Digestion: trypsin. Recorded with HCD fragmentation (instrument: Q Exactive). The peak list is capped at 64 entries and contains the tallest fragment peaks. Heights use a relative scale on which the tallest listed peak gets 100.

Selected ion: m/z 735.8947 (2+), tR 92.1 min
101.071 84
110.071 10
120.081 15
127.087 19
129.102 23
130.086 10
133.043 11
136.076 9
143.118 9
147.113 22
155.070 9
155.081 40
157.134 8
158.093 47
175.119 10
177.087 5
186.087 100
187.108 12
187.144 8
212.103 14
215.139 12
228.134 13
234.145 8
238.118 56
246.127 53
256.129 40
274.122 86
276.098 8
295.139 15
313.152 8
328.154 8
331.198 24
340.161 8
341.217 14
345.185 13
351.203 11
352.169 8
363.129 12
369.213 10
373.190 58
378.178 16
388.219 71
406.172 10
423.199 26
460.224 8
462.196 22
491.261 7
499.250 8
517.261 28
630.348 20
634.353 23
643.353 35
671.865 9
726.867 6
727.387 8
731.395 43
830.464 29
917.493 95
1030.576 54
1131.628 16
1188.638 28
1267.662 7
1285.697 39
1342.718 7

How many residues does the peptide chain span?
A total of 15 residues.

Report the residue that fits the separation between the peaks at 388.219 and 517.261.
A difference of 129.042 is observed; it matches glutamate (E), residue mass 129.043.

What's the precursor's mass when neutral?
The m/z less the proton mass (1.00728), all multiplied by 2, is 1469.775 Da.

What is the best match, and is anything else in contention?
(+57.02)-AGPGTLSVTIEGPSK
How sure: 85%

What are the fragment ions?
b2 at 186.087; y9 at 917.493; a1 at 101.071; y4 at 388.219; internal PGT-H2O at 238.118; y10 at 1030.576; a2 at 158.093; y7 at 731.395; internal PGT at 256.129; internal GP at 155.081; y13 at 1285.697; y13++ at 643.353; y8 at 830.464; y12 at 1188.638; y5 at 517.261; b5-H2O at 423.199; y3 at 331.198; y13-H2O++ at 634.353; y1-H2O at 129.102; y1 at 147.113; y6 at 630.348; internal GP-CO at 127.087; y11 at 1131.628; internal GPG at 212.103; internal TL at 215.139; internal SV at 187.108; internal PGTL at 369.213; y1-NH3 at 130.086; y14++ at 671.865; b4 at 340.161; internal GPGT at 313.152; internal TL-CO at 187.144; y5-H2O at 499.250; precursor-NH3++ at 727.387; y2 at 234.145; y14 at 1342.718

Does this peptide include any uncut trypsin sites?
No, none.